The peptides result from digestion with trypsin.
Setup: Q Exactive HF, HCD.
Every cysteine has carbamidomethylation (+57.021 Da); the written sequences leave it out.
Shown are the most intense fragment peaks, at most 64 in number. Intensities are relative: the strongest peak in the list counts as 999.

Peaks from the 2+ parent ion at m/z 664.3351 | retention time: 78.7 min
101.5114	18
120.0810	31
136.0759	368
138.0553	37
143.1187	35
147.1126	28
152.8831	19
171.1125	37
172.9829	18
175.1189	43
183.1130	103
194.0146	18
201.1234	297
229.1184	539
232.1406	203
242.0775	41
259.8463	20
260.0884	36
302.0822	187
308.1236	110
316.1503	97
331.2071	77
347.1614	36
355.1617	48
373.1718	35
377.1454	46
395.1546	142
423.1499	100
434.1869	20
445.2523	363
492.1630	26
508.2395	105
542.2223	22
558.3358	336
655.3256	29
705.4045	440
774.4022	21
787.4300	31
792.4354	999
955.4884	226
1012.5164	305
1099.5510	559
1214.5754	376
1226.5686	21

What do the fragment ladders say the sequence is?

The precursor ion at m/z 664.3351 carries charge 2+, so its neutral mass is 1326.656 Da.

y series read C-terminus first; origin at water plus a proton (19.018):
y1 175.1189: +156.1011 = R
y2 232.1406: +57.0217 = G
y3 331.2071: +99.0665 = V
y4 445.2523: +114.0452 = N
y5 558.3358: +113.0835 = L/I
y6 705.4045: +147.0687 = F
y7 792.4354: +87.0309 = S
y9 1012.5164: +220.0810 = possibly G + Y (order not shown)
y10 1099.5510: +87.0346 = S
y11 1214.5754: +115.0244 = D
Spacing between the final y ion and MH+: 113.09 = L/I

b ladder from the N-terminus, baseline proton = 1.007:
b2 229.1184: +228.1111 = possibly D + L/I, or E + V, or M + P (order not shown)
b3 316.1503: +87.0319 = S
b4 373.1718: +57.0215 = G

b 373.1718 plus y 792.4354 differs from the neutral mass plus two protons by 163.06 = Y

It matches IDSGYSFINVGR, which is 1326.657 Da by calculation. These steps cannot tell L from I.

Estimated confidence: almost certain
Fragment annotation: 175.1189 y1; 232.1406 y2; 331.2071 y3; 445.2523 y4; 558.3358 y5; 705.4045 y6; 792.4354 y7; 1012.5164 y9; 1099.5510 y10; 1214.5754 y11; 229.1184 b2; 316.1503 b3; 373.1718 b4; 355.1617 b4-18; 201.1234 a2; 655.3256 precursor-18^2+; 242.0775 internal DSG-18; 260.0884 internal DSG; 308.1236 internal SGY; 395.1546 internal SGYS; 423.1499 internal DSGY; 120.0810 imm F; 136.0759 imm Y